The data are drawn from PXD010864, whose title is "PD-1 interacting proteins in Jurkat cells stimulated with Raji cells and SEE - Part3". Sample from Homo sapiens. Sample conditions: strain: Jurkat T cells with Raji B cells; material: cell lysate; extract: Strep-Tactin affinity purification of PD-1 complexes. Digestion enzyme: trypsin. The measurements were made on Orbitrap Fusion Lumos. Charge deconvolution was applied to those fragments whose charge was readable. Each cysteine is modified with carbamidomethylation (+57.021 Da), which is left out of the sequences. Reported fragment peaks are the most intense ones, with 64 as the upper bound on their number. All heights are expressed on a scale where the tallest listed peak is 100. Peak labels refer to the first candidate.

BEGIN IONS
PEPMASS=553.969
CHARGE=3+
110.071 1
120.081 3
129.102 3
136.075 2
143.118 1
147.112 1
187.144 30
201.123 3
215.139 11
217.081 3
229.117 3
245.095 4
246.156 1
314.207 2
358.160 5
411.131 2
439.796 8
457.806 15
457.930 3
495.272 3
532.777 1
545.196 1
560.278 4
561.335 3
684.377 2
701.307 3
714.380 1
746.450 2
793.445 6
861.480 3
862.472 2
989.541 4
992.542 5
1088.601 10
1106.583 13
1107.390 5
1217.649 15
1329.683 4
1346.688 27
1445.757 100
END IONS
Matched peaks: 1445.757 = y13; 187.144 = a2; 1346.688 = y12; 1217.649 = y11; 215.139 = b2; 1088.601 = y10; 358.160 = int VEE; 989.541 = y9; 495.272 = y9^2; 229.117 = int VE; 561.335 = y5; 201.123 = int IS; 861.480 = y8; 746.450 = y7; 314.207 = b3; 714.380 = y13-H2O^2
Proposed peptide: TIVEEVQDGKVISSR
ID confidence: secure
Other contenders: nothing close
Chemical formula: C70H122N20O26
Monoisotopic mass: 1658.8839 Da
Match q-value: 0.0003
From protein: Keratin, type I cytoskeletal 17 (KRT17, Q04695)
Protein's organism: Homo sapiens